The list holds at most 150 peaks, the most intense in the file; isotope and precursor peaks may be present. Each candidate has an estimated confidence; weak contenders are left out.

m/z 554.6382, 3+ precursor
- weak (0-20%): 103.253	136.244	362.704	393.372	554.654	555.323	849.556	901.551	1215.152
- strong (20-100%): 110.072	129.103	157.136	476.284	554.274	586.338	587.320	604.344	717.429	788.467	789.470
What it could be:
1. LNTATMELALQTLSR - 90%
Modifications: none
Calculated mass: 1660.8818 Da
Precursor error: +6.6 ppm
Backbone bonds with an ion: 5 of 14
Stretches of unproven order: L1-E7, T12-R15
Fragment annotation: [(604.34, "y5"), (476.28, "y4"), (717.43, "y6"), (788.47, "y7"), (789.47, "y7 M+1"), (587.32, "y5-NH3"), (586.34, "y5-H2O"), (901.55, "y8")]

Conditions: The sample is from Acididesulfobacillus acetoxydans. The peptides come from proteins digested with trypsin. Fragmentation was carried out by HCD, with Orbitrap Exploris 480 as the instrument.